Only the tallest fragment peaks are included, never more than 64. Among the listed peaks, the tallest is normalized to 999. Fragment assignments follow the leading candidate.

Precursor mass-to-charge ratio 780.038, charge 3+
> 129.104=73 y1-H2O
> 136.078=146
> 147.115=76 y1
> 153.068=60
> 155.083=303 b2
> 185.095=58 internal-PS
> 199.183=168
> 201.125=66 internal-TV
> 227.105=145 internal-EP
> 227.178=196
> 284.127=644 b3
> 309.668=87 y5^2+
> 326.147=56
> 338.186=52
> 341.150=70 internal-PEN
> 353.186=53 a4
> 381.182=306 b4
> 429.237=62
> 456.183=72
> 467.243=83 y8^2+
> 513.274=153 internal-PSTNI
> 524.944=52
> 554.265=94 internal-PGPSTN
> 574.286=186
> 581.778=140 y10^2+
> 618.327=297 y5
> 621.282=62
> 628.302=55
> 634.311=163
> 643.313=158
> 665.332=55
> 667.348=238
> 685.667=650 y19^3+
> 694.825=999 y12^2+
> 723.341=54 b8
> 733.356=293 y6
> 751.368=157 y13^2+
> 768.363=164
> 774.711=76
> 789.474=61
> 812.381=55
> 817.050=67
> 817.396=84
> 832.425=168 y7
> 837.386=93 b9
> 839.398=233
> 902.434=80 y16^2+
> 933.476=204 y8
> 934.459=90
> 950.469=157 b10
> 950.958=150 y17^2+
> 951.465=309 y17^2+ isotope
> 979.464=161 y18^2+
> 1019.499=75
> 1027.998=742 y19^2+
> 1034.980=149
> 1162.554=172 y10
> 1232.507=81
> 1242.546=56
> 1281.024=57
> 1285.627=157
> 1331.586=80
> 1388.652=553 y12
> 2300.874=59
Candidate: PGEPGPSTNIPENDTVDGREEK, 99%
Mods: none | Share of listed intensity explained: 70% | Source protein: Protein TFG (TFG, Q92734) | Position in protein: 126-147 | Observed mass: 2337.092 Da | Stretches of unproven order: P1-G2, S7-T8, P11-E12, N13-D14, G18-E21

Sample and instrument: Derived from Homo sapiens. The experiment used HCD for fragmentation.